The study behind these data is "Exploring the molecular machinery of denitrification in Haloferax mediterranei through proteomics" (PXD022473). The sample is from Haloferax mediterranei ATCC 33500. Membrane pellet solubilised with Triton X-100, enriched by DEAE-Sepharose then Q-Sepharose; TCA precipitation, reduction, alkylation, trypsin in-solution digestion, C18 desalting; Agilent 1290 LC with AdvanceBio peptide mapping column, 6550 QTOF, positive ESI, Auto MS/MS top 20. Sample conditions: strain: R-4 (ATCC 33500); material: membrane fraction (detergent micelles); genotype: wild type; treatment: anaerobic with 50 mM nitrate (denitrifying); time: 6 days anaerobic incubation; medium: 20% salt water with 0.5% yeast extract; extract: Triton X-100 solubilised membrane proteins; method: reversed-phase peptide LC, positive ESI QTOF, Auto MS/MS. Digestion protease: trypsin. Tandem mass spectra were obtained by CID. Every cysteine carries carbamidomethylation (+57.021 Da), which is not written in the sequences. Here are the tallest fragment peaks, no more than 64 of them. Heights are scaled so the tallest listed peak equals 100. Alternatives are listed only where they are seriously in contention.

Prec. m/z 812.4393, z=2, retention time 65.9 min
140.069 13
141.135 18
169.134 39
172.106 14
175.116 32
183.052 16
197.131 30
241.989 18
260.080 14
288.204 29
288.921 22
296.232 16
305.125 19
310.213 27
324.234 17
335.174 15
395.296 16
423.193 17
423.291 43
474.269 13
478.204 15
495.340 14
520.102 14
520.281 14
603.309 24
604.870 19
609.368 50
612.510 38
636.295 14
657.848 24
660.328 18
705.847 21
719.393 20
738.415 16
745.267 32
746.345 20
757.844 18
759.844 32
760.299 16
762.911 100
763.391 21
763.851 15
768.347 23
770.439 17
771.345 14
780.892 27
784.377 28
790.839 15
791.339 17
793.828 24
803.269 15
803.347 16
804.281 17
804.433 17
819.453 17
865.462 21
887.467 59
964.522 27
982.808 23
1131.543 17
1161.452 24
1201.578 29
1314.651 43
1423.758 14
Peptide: VPLLADQVQGEDALR
Reliability: 99%
PTMs: none
Chemical formula: C70H118N20O24
Bonds covered: 11 of 14
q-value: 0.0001
Order taken from the database: A5-D6, V8-Q9, D12-A13
Fragment matches: 175.116 = y1 | 288.204 = y2 | 474.269 = y4 | 603.309 = y5 | 660.328 = y6 | 887.467 = y8 | 1201.578 = y11 | 1314.651 = y12 | 657.848 = y12++ | 762.911 = y14++ | 197.131 = b2 | 310.213 = b3 | 423.291 = b4 | 609.368 = b6 | 819.453 = b8-NH3 | 169.134 = a2